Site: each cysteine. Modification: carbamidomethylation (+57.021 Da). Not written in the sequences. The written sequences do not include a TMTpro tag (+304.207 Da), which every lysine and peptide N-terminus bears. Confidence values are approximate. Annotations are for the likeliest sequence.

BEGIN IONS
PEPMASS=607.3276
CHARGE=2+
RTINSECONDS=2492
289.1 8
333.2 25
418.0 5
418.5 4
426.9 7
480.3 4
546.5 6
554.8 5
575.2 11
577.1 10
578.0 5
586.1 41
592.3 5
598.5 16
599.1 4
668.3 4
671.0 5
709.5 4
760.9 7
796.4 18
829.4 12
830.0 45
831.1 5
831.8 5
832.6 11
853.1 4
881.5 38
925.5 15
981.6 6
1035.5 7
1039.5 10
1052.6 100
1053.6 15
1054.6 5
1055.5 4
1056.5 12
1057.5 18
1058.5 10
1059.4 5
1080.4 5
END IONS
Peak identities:
mz,ion
333.2,y3 +SAR
668.3,y6 +YGD
796.4,y7 +Q
546.5,b2 +IQ
709.5,b3 +Y
881.5,b5 +GD
1039.5,b7 +SA
598.5,parent-H2O++
Proposed sequence: IQYGDSAR
Probability: 0.98
Other possibilities: none found
Modified residues: only the fixed ones | Formula: C46[13C]7H85N13[15N]2O17 | Calculated monoisotopic mass: 1212.6423 Da | Precursor error: -1.4 ppm | Bond coverage: 5 of 7 | Species: Mus musculus | Peptide ends: one end was not made by the enzyme | Order not shown by the fragments: G4-D5, S6-A7

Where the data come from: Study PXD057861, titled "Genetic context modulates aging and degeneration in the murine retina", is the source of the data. The origin of the sample is Mus musculus. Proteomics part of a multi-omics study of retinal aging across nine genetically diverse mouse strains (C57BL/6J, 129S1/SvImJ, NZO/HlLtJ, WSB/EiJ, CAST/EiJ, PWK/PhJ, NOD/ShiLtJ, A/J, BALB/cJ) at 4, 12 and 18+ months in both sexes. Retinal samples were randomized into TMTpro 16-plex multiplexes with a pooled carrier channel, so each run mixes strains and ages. Recorded for this sample: material: retina; mixed conditions: nine mouse strains at 4, 12 and 18 months, both sexes, plus pooled carrier channel. Digested with trypsin. The measurements used Orbitrap Eclipse as the mass spectrometer and CID for fragmentation. Fragment tolerance: 0.5 m/z.